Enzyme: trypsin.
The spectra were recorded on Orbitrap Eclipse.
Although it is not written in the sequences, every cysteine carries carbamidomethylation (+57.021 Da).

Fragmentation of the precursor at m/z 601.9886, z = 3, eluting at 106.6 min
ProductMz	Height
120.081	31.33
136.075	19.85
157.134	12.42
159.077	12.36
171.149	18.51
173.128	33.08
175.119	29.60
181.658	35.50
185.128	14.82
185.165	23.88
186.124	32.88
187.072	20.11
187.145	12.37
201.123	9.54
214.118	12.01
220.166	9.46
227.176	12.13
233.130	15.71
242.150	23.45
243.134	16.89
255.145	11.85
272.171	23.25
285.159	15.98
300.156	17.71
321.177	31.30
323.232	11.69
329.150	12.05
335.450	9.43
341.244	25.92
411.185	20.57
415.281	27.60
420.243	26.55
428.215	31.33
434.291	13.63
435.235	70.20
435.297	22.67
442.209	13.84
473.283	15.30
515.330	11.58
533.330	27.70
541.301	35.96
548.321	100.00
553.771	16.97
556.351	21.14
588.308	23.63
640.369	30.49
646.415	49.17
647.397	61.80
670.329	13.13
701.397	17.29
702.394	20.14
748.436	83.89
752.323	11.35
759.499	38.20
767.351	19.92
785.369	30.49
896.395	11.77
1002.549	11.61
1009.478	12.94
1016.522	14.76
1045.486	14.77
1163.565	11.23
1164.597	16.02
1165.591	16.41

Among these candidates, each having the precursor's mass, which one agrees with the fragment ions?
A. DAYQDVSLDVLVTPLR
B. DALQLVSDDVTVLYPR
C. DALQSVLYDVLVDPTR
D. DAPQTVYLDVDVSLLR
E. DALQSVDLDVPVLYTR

The peptide is DALQLVSDDVTVLYPR (B). Matching the b and y ions to the spectrum gives 2 for A, 12 for B, 4 for C, 2 for D and 5 for E.

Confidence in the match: 0.99
Interpreted peaks: 548.321 [y4], 748.436 [y6], 435.235 [y3], 647.397 [y5], 541.301 [b5], 428.215 [b4], 640.369 [b6], 175.119 [y1], 272.171 [y2], 411.185 [b4-NH3], 187.072 [b2], 136.075 [immonium Y], 300.156 [b3], 1165.591 [y10 isotope], 1164.597 [y10], 159.077 [a2], 255.145 [y2-NH3]
Likely co-fragmented peptide: NVALELFDAQLDQAVR, 3+, precursor 601.32. Ions: 214.118 [b2], 285.159 [b3], 473.283 [y4], 588.308 [y5], 701.397 [y6]